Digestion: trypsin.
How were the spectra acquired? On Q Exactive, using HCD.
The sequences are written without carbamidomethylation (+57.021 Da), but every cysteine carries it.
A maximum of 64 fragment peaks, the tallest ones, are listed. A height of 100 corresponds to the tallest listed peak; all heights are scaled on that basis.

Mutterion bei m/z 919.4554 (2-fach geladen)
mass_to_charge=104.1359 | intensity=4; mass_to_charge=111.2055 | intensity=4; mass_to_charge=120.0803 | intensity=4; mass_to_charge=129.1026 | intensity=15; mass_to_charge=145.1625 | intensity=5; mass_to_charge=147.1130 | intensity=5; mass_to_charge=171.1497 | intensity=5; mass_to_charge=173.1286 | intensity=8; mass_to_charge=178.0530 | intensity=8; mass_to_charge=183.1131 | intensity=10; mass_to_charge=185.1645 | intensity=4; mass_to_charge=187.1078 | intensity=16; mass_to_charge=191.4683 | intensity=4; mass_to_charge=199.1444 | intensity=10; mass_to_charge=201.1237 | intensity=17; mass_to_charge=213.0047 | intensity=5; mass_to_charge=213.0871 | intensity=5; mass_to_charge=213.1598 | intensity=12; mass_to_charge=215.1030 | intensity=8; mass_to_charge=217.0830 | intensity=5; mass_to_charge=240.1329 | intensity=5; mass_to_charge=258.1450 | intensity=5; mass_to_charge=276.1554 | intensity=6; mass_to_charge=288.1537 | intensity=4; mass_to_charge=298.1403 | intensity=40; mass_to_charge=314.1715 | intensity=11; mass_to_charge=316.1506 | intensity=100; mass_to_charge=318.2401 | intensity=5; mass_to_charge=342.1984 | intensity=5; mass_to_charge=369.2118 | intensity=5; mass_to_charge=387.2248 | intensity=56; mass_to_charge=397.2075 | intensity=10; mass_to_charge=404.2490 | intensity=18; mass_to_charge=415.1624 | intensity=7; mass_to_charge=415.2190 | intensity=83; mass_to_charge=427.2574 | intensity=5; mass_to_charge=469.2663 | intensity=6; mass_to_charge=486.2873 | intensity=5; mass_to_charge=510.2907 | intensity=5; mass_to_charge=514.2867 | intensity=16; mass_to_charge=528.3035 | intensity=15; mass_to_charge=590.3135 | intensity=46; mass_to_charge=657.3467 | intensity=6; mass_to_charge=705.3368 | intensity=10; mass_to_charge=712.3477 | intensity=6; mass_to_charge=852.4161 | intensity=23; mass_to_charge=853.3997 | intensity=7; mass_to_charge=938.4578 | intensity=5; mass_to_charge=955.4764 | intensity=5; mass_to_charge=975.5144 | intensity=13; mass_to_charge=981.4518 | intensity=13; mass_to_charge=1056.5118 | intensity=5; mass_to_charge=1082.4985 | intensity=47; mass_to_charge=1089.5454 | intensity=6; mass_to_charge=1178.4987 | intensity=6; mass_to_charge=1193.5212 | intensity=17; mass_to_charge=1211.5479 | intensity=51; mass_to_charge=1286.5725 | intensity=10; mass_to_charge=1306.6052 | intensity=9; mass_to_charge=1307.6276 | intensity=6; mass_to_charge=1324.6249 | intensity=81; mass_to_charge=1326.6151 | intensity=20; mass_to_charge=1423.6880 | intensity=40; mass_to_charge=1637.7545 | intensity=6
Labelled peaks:
* 147.1130 = y1
* 276.1554 = y2
* 404.2490 = y3
* 590.3135 = y5
* 705.3368 = y6
* 852.4161 = y7
* 981.4518 = y8
* 1082.4985 = y9
* 1211.5479 = y10
* 1324.6249 = y11
* 1423.6880 = y12
* 712.3477 = y12^2
* 201.1237 = b2
* 316.1506 = b3
* 415.2190 = b4
* 514.2867 = b5
* 129.1026 = y1-H2O
* 258.1450 = y2-H2O
* 387.2248 = y3-NH3
* 1193.5212 = y10-H2O
* 1306.6052 = y11-H2O
* 183.1131 = b2-H2O
* 298.1403 = b3-H2O
* 397.2075 = b4-H2O
* 173.1286 = a2
* 288.1537 = a3
* 171.1497 = internal-VV-CO
* 185.1645 = internal-VL-CO
* 187.1078 = internal-DV-CO
* 199.1444 = internal-VV
* 213.1598 = internal-VL
* 215.1030 = internal-DV
* 217.0830 = internal-TD
* 314.1715 = internal-DVV
* 427.2574 = internal-DVVL
* 120.0803 = imm. F
Top hit: VTDVVLETEFDGEKEK, 0.99
PTMs: none
Precursor error: -1.7 ppm
Cleavages seen: 13 of 15
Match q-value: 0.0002
Residues the ladder does not order: V1-T2, G12-E13